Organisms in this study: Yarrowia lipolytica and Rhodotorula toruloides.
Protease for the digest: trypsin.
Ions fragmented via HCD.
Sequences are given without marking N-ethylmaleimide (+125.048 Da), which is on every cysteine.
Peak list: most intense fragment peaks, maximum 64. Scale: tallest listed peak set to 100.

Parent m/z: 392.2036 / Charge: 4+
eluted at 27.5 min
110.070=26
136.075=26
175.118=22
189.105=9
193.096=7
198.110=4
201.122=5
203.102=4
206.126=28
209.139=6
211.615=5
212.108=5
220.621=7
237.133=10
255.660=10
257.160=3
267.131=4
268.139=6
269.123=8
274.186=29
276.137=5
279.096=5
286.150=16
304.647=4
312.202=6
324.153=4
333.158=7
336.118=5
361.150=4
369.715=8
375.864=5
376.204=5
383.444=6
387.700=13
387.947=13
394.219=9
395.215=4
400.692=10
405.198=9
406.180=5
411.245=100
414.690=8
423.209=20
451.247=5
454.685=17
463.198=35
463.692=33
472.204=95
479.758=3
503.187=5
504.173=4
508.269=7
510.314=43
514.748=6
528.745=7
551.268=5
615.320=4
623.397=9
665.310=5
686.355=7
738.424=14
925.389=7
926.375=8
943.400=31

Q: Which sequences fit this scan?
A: ERHQGGYDIVHVR (confidence 0.99)

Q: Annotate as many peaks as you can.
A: imm. H (110.070), imm. Y (136.075), y1+ (175.118), b3-H2O++ (203.102), y3++ (206.126), int. VH-CO (209.139), b3++ (212.108), int. VH (237.133), y4++ (255.660), y2-NH3+ (257.160), b4-H2O++ (267.131), b2-H2O+ (268.139), b2-NH3+ (269.123), y2+ (274.186), b4++ (276.137), int. YD (279.096), b2+ (286.150), b5++ (304.647), y5++ (312.202), b6-H2O++ (324.153), b6++ (333.158), int. GYD (336.118), y6++ (369.715), parent-H2O++++ (387.700), parent-NH3++++ (387.947), y3-NH3+ (394.219), a3+ (395.215), b3-H2O+ (405.198), b3-NH3+ (406.180), y3+ (411.245), b7++ (414.690), b3+ (423.209), y7++ (451.247), b8-H2O++ (463.198), b8-NH3++ (463.692), b8++ (472.204), y8++ (479.758), y9++ (508.269), y4+ (510.314), b9++ (528.745), b4+ (551.268), y5+ (623.397), b6+ (665.310), y6+ (738.424), b8-H2O+ (925.389), b8-NH3+ (926.375), b8+ (943.400)

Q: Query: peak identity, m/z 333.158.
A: m/z 333.158 = b6++; the first 6 residues (ERHQGG), charge 2+.